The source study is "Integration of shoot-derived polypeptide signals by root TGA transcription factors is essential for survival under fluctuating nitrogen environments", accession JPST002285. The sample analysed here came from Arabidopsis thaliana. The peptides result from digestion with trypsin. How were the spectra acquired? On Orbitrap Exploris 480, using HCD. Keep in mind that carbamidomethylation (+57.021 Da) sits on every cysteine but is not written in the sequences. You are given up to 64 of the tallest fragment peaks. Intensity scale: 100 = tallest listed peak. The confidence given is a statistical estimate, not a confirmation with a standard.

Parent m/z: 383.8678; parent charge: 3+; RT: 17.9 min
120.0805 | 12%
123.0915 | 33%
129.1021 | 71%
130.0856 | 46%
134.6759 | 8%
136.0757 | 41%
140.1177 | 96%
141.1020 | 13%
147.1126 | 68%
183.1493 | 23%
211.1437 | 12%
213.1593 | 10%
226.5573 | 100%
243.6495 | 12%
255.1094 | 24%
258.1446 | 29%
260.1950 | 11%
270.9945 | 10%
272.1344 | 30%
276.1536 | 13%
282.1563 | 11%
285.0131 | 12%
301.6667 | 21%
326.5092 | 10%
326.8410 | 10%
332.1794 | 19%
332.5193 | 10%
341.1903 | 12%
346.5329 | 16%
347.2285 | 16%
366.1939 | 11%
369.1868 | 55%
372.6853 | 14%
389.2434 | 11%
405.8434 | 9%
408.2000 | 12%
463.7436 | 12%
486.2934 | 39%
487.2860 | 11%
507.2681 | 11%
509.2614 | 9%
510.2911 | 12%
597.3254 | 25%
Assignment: DRPPSSYSLK (confidence 0.99)
PTMs: none
Chemical formula: C50H80N14O17
Monoisotopic mass: 1148.5826 Da
Precursor error: -0.9 ppm
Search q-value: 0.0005
From protein: MATH domain-containing protein (At3g20370, A0A384KW99)
Species: Arabidopsis thaliana
Observed mass: 1148.582 Da
Residues whose order the peaks leave open: D1-R2, P4-S5
Explained peaks:
147.1126: y1
260.1950: y2
347.2285: y3
510.2911: y4
597.3254: y5
272.1344: b2
369.1868: b3
129.1021: y1-18
130.0856: y1-17
255.1094: b2-17
341.1903: a3
136.0757: immonium Y